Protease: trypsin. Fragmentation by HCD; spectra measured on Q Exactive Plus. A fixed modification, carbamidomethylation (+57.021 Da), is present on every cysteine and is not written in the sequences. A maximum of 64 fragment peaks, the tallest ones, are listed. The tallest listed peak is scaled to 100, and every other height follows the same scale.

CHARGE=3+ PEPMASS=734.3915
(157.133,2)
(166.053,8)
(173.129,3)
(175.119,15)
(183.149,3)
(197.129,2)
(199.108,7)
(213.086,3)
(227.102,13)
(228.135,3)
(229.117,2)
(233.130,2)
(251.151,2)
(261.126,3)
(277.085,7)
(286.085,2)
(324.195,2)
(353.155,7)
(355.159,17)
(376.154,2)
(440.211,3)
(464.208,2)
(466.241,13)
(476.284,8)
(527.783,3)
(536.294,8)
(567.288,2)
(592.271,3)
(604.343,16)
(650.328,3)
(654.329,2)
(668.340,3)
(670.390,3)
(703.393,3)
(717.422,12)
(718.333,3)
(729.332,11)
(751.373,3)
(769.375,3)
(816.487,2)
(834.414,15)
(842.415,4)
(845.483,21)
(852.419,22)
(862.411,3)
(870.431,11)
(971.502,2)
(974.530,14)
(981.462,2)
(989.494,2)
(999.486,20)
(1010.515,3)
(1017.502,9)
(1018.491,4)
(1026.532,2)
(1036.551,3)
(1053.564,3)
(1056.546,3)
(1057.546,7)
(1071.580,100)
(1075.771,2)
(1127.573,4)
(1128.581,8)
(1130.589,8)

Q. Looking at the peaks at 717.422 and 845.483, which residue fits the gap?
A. It works out to 128.061, which fits glutamine (Q) (residue mass 128.059).

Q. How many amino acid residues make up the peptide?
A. Number of residues: 19.

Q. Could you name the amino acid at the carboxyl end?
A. Arginine, i.e. R.

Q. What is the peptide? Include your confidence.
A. NTHITTTTFIPEQIQTLSR - secure, 99%

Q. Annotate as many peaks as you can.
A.
y1	175.12
int(PE-CO)	199.11
int(PE)	227.10
int(HI)	251.15
b3	353.16
int(PEQ)	355.16
b4	466.24
y4	476.28
y9-NH3 2+	527.78
y9 2+	536.29
b5	567.29
y5	604.34
b6-H2O	650.33
b6	668.34
y6	717.42
b7-H2O	751.37
b7	769.38
y7	845.48
b8-H2O	852.42
b8	870.43
y8	974.53
b9-H2O	999.49
b9	1017.50
y9-H2O	1053.56
y9	1071.58
b10	1130.59

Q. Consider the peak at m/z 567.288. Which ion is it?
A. The ion b5 gives the peak at m/z 567.288; it corresponds to the first 5 residues (NTHIT), charge 1+.

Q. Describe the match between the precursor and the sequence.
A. The calculated m/z comes out at 734.3902, for an error of +1.8 ppm.